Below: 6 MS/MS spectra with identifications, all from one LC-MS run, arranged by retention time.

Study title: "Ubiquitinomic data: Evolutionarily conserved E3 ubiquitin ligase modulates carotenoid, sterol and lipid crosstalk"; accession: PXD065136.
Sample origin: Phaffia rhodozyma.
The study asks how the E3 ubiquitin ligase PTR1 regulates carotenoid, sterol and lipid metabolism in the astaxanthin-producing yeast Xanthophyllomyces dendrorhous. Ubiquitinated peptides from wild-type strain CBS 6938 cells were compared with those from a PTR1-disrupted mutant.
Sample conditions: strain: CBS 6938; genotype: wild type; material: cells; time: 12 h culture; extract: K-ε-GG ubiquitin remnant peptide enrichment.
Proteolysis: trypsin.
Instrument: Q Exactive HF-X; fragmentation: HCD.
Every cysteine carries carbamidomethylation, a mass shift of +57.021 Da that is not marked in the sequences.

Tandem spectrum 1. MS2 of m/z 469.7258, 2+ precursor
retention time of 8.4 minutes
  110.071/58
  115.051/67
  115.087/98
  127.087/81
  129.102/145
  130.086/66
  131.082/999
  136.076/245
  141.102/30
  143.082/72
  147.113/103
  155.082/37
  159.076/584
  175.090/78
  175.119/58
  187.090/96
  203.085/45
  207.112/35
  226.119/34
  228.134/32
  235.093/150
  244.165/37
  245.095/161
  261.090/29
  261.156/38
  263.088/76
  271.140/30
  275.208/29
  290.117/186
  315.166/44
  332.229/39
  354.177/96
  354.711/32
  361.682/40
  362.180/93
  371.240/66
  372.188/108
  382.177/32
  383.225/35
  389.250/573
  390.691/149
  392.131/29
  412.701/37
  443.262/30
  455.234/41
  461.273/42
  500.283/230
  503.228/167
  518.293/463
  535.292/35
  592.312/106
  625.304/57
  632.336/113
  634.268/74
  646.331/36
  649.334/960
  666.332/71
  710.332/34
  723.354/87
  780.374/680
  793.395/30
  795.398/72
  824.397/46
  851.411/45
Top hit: SAMMEK(+114.04)K [near certain, 99%]
Marked peaks:
129.10 → y1-H2O
130.09 → y1-NH3
131.08 → a2
147.11 → y1
159.08 → b2
175.09 → internal AM-CO
203.09 → internal AM
235.09 → internal MM-CO
261.09 → internal ME
263.09 → internal MM
290.12 → b3
354.18 → internal EK(+114.04)-H2O
371.24 → y2-H2O
372.19 → internal EK(+114.04)
382.18 → y5-NH3++
389.25 → y2
390.69 → y5++
392.13 → internal MME
500.28 → y3-H2O
503.23 → internal MEK(+114.04)
518.29 → y3
634.27 → internal MMEK(+114.04)
649.33 → y4
780.37 → y5
851.41 → y6

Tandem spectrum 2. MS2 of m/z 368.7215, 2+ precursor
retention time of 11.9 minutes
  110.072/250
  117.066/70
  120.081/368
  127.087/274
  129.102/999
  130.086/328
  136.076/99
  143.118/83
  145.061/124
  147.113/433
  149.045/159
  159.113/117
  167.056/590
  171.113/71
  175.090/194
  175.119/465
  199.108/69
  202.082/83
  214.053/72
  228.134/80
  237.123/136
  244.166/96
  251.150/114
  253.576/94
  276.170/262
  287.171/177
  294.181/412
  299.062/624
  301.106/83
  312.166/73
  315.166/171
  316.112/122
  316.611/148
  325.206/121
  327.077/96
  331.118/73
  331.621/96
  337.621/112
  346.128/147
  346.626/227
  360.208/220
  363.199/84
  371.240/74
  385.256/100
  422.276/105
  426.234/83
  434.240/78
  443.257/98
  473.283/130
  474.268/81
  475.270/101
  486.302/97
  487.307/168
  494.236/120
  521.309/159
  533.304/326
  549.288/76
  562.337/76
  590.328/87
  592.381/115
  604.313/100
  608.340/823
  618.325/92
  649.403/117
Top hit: KSGGIFK [very likely, 95%]
Marked peaks:
120.08 → imm(F)
129.10 → y1-H2O
130.09 → y1-NH3
147.11 → y1
199.11 → b2-NH3
202.08 → internal SGG
228.13 → internal GGI
276.17 → y2-H2O
294.18 → y2
312.17 → b4-H2O
315.17 → internal SGGI
360.21 → p-NH3++
426.23 → b5-NH3
443.26 → b5
521.31 → y5
562.34 → a6
590.33 → b6
608.34 → y6

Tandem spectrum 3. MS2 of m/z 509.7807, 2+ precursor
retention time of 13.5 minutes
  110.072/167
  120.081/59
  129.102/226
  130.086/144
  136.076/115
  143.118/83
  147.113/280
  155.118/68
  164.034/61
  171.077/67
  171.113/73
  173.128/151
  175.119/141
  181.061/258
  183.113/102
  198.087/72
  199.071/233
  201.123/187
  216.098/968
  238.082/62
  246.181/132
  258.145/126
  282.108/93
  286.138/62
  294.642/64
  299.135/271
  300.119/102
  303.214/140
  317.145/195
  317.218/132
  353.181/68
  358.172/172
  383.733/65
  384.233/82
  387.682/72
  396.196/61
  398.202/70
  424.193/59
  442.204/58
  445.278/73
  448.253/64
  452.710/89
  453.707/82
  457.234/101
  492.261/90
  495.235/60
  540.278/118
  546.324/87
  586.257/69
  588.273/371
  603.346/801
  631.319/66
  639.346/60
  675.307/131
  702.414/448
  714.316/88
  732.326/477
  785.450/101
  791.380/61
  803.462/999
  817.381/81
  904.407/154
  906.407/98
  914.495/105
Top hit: SQTVGTQAVK [near certain, 99%]
Marked peaks:
129.10 → y1-H2O
130.09 → y1-NH3
143.12 → internal AV-CO
147.11 → y1
171.11 → internal AV
173.13 → internal TV-CO
183.11 → internal TV-H2O
198.09 → b2-H2O
199.07 → b2-NH3
201.12 → internal TV
216.10 → b2
246.18 → y2
258.15 → internal TVG
299.14 → b3-H2O
300.12 → b3-NH3
317.15 → b3
317.22 → y3
358.17 → internal GTQA
398.20 → b4-H2O
445.28 → y4
546.32 → y5
603.35 → y6
702.41 → y7
785.45 → y8-H2O
803.46 → y8
914.50 → y9-NH3

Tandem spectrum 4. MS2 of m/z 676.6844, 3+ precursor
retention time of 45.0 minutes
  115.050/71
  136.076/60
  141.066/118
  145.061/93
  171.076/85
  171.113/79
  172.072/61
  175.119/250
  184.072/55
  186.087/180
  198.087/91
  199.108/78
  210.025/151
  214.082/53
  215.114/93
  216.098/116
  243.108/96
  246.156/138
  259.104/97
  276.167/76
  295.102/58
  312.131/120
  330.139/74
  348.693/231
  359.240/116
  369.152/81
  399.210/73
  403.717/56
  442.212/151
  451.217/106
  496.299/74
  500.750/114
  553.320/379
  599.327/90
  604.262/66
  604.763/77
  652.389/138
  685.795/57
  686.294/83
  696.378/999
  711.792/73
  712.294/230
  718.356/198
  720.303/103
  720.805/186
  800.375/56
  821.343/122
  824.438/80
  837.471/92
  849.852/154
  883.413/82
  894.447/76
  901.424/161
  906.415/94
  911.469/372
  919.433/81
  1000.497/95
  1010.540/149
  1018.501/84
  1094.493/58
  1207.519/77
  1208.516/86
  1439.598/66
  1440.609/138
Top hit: TPTSGLSSSTVVSQPTVSHR [very likely, 90%]
Marked peaks:
171.11 → a2
175.12 → y1
199.11 → b2
348.69 → y6++
399.21 → y3
403.72 → y7-H2O++
599.33 → y5
696.38 → y6
800.38 → b9-H2O
824.44 → y7
894.45 → y8-NH3
901.42 → b10-H2O
911.47 → y8
919.43 → b10
1000.50 → b11-H2O
1010.54 → y9
1018.50 → b11

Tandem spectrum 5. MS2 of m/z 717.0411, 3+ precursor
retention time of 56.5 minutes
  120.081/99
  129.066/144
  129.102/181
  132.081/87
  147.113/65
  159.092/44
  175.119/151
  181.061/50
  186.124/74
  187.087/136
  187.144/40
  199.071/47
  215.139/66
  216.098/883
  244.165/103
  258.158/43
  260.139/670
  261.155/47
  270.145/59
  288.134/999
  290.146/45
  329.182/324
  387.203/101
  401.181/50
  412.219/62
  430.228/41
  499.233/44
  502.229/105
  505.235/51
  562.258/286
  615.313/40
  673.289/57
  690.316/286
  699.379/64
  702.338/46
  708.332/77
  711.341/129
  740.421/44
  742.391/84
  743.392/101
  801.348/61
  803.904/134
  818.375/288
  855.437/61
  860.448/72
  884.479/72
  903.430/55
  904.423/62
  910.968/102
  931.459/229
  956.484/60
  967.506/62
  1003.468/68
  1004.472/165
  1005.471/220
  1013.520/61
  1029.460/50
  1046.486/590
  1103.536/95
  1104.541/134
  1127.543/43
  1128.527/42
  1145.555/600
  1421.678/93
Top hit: SQLTIGKPSSGHTSGYYLPR [very likely, 90%]
Marked peaks:
175.12 → y1
199.07 → b2-NH3
216.10 → b2
329.18 → b3
412.22 → b4-H2O
430.23 → b4
702.34 → y13-H2O++
711.34 → y13++
803.90 → y15++
855.44 → y7
860.45 → y16++
910.97 → y17++
956.48 → y8
967.51 → y18++
1421.68 → y13
Likely interfering peptide: TWVDLQQGSQDR, charge 2, m/z 716.84; its peaks: b2 288.13, y2 290.15, b3 387.20, b4 502.23, y4 505.24, y5 562.26, b5 615.31, y6 690.32, y7 818.38, y8 931.46, y9 1046.49, y10 1145.56

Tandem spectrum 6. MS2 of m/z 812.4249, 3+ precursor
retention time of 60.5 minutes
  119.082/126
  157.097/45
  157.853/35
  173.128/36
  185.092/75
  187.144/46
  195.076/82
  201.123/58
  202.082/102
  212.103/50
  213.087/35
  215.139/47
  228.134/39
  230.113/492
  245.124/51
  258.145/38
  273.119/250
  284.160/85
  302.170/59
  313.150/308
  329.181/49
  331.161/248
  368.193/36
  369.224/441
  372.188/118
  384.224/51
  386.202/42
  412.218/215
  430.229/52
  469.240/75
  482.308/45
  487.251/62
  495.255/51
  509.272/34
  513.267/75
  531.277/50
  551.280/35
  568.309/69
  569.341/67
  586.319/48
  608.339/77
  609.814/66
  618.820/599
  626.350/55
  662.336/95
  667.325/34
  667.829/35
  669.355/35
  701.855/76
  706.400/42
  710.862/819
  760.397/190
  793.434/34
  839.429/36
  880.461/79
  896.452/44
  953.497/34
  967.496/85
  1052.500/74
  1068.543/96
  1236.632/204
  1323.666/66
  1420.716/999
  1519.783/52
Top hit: TQTVTLNSAVPSPATSSSHSLPPR [near certain, 99%]
Marked peaks:
157.10 → internal PS-CO
173.13 → internal TV-CO
185.09 → internal PS
187.14 → internal TL-CO
201.12 → internal TV
202.08 → internal NS
212.10 → b2-H2O
213.09 → b2-NH3
215.14 → internal TL
228.13 → internal LN
230.11 → b2
258.15 → internal SAV
273.12 → internal NSA
284.16 → internal VPS
302.17 → internal TVT
313.15 → b3-H2O
329.18 → internal QTV
331.16 → b3
369.22 → y3
372.19 → internal NSAV
386.20 → internal LNSA
412.22 → b4-H2O
430.23 → b4
482.31 → y4
513.27 → b5-H2O
531.28 → b5
569.34 → y5
609.81 → y12-H2O++
618.82 → y12++
626.35 → b6-H2O
662.34 → y13++
701.86 → y14-H2O++
706.40 → y6
710.86 → y14++
760.40 → y15++
793.43 → y7
839.43 → y17++
880.46 → y8
896.45 → y18++
967.50 → y9
1068.54 → y10
1236.63 → y12
1323.67 → y13
1420.72 → y14
1519.78 → y15